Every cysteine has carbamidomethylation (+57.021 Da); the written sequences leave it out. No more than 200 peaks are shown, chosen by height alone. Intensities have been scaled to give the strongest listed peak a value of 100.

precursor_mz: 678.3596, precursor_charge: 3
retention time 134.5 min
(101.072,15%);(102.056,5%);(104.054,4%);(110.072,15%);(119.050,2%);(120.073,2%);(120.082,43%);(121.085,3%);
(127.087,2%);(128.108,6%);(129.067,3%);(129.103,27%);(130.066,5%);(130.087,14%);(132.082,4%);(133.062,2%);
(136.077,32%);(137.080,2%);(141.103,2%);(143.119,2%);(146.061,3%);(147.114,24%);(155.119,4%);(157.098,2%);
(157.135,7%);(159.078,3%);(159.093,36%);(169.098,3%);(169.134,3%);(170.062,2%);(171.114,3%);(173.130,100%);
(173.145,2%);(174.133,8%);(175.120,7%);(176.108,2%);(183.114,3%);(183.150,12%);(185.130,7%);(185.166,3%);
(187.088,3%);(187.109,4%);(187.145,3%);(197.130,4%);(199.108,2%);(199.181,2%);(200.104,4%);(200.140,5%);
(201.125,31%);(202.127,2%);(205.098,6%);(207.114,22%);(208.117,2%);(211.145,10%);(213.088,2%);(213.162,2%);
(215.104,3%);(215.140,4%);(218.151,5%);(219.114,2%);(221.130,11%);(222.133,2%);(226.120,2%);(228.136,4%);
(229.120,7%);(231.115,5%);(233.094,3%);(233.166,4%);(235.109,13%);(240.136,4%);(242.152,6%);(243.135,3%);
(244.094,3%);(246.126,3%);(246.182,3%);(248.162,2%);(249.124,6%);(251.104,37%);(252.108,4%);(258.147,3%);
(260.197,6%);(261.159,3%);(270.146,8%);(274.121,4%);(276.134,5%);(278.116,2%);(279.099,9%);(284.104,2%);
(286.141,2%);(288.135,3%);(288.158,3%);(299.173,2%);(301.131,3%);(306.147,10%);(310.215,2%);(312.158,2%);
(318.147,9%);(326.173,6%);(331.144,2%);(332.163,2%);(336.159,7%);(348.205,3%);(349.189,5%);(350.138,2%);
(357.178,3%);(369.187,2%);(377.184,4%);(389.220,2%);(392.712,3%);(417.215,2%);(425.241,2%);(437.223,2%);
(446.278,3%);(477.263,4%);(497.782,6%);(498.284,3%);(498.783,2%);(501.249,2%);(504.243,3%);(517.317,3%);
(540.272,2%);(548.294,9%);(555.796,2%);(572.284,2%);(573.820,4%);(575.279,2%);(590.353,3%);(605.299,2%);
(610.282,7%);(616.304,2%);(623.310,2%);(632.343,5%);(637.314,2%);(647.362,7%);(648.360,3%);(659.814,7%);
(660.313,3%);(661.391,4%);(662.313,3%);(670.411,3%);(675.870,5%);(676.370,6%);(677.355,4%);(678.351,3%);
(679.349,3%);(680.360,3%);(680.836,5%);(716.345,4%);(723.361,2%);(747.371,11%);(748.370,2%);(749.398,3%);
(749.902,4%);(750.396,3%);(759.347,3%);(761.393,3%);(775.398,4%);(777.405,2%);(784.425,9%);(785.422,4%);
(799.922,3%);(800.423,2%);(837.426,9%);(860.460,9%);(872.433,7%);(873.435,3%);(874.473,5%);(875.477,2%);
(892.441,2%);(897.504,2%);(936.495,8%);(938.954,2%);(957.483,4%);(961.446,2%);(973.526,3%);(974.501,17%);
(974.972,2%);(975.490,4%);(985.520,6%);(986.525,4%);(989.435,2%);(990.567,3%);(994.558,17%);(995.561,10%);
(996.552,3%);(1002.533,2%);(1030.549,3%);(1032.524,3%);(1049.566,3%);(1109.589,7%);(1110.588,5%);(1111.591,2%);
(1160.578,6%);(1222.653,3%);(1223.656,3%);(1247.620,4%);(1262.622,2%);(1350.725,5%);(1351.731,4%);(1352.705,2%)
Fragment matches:
147.11  y1
218.15  y2
349.19  y3
548.29  y5
647.36  y6
784.43  y7
392.71  y7^2
897.50  y8
994.56  y9
497.78  y9^2
1109.59  y10
1222.65  y11
1350.73  y13
675.87  y13^2
749.40  y14^2
799.92  y15^2
201.13  b2
288.16  b3
129.10  y1-H2O
130.09  y1-NH3
200.14  y2-H2O
332.16  y3-NH3
183.11  b2-H2O
270.15  b3-H2O
417.22  b4-H2O
173.13  a2
242.15  int(GAL)
276.13  int(FGA)
288.14  int(TFG-H2O)
299.17  int(VAQ)
306.15  int(TFG)
318.15  int(SFT-H2O)
326.17  int(LDP)
331.14  int(AQM)
336.16  int(SFT)
348.21  int(PIH)
357.18  int(GALD)
377.18  int(TFGA)
389.22  int(FGAL)
101.07  Q immonium
104.05  M immonium
110.07  H immonium
120.08  F immonium
121.09  F immonium M+1
174.13  a2 M+1
202.13  b2 M+1
498.28  y9^2 M+1
498.78  y9^2 M+2
648.36  y6 M+1
676.37  y13^2 M+1
749.90  y14^2 M+1
785.42  y7 M+1
800.42  y15^2 M+1
995.56  y9 M+1
1110.59  y10 M+1
1111.59  y10 M+2
1223.66  y11 M+1
1351.73  y13 M+1
Hits:
  TVSFTFGALDPIHVAQMAK - almost certain, 99%
Mods: none; Calculated mass: 2032.0452 Da; Explained intensity: 44%; Bonds covered: 15 of 18; Source protein: Isocitrate lyase (ICL1, Q9P8Q7); Location: 75-93; Taxon: Candida albicans; Order not fixed by the main ion series: T1-V2, G7-A8, A15-Q16

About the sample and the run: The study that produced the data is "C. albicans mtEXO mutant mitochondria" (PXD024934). The sample under study is from Candida albicans. Sample details: material: isolated mitochondria; extract: FASP trypsin digest. The enzyme used for digestion was trypsin. Fragmentation: HCD; instrument: LTQ Orbitrap Elite.